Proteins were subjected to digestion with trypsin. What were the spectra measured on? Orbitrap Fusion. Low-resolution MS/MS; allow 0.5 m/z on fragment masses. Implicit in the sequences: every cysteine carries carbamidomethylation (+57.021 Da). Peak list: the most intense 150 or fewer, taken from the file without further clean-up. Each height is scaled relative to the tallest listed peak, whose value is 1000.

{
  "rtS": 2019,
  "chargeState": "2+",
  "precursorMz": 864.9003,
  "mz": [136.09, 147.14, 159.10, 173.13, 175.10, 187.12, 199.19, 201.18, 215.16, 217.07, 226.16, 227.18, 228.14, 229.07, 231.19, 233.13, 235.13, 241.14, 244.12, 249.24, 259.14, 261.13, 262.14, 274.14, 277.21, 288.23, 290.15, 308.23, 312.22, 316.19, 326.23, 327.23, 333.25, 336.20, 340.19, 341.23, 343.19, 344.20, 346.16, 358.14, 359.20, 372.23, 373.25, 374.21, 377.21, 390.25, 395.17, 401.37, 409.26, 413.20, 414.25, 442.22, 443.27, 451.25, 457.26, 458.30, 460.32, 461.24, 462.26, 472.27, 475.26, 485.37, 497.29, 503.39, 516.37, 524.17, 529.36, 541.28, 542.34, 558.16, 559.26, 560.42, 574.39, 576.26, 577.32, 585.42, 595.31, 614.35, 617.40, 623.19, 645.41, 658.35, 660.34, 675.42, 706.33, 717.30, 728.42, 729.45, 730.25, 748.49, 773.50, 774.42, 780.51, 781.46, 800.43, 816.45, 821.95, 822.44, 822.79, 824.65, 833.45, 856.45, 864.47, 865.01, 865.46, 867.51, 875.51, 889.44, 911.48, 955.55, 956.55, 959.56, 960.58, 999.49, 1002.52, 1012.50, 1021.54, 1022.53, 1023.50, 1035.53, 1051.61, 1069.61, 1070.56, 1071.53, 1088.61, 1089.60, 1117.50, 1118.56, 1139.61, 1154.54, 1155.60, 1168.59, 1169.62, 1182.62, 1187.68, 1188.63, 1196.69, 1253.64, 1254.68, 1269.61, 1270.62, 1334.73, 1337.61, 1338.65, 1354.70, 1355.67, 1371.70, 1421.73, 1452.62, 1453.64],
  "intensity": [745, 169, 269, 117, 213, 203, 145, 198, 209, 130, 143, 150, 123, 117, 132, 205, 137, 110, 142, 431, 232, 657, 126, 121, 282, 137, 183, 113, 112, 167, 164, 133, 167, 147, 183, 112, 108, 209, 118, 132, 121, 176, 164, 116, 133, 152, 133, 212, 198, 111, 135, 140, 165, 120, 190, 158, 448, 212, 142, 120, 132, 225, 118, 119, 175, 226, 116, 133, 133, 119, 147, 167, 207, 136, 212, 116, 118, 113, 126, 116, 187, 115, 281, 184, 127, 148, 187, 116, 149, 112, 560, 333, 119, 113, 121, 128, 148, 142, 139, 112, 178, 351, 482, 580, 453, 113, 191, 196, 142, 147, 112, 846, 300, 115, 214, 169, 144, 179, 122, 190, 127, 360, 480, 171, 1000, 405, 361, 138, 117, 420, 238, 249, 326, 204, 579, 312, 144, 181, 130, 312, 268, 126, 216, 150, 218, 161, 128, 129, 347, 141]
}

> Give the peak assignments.
- y1, 175.10
- y2, 288.23
- y3, 401.37
- y4, 516.37
- y5, 645.41
- y6, 773.50
- y7, 959.56
- y8, 1088.61
- y9, 1187.68
- y10, 1334.73
- y11, 1421.73
- b3, 308.23
- b4, 395.17
- b3-H2O, 290.15
- b4-H2O, 377.21
- b5-H2O, 524.17
- imm(Y), 136.09
- imm(W), 159.10
- y6 isotope, 774.42
- y7 isotope, 960.58
- y8 isotope, 1089.60
- y9 isotope, 1188.63

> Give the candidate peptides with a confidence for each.
GSYSM(+15.99)VEWQEDLIR
Assignment confidence: very high
Not ruled out: -

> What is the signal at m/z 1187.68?
That peak, m/z 1187.68, is y9: the last 9 residues (VEWQEDLIR), charge 1+.